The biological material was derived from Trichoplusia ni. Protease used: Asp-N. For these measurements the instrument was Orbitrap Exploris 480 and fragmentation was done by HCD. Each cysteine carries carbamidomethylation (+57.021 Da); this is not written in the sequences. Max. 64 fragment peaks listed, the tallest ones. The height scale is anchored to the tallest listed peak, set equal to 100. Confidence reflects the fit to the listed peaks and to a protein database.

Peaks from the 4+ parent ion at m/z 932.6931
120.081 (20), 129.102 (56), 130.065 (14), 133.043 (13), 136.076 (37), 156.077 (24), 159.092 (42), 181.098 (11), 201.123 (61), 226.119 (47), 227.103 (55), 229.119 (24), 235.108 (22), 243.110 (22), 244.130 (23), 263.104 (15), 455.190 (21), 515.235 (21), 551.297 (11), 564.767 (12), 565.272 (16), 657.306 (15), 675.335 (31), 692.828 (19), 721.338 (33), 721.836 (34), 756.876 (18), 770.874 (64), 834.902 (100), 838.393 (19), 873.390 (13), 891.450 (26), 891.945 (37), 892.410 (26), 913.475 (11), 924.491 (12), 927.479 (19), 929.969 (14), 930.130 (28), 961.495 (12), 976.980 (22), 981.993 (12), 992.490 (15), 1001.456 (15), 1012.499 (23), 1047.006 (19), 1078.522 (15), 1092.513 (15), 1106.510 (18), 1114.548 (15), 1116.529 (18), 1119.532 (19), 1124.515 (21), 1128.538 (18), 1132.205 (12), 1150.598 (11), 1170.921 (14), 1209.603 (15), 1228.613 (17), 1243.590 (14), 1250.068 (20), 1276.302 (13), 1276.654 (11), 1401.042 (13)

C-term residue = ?
Proline, P.

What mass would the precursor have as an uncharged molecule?
In daltons, 3726.743, from (m/z − 1.00728) × 4.

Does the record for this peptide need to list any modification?
Reportable modification: yes; oxidation on M1.

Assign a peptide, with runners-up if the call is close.
M(ox)RECISVHVGQAGVQIGNACWELYCLEHGIQP (90%)

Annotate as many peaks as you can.
834.902 b15(2+); 770.874 b14(2+); 201.123 IS internal; 227.103 y2-NH3; 226.119 y2-H2O; 159.092 imm. W; 891.945 b16(2+)+i; 136.076 imm. Y; 721.836 b13(2+)+i; 721.338 b13(2+); 675.335 b19(3+); 891.450 b16(2+); 892.410 b7; 1012.499 b19(2+); 244.130 y2; 243.110 GNA internal; 976.980 b18(2+); 515.235 b8(2+); 1124.515 b29(3+); 1250.068 b22(2+); 692.828 b12(2+); 1116.529 y9; 1128.538 b9; 565.272 b9(2+)+i; 1092.513 b20(2+); 657.306 b11(2+); 133.043 imm. C(cam); 564.767 b9(2+); 551.297 y5

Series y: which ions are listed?
y2, y5 and y9.

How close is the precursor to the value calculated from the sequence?
Theory gives m/z 932.6864; the error is then +7.2 ppm.

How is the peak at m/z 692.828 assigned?
The peak at m/z 692.828 belongs to b12(2+), i.e. the first 12 residues (MRECISVHVGQA), charge 2+.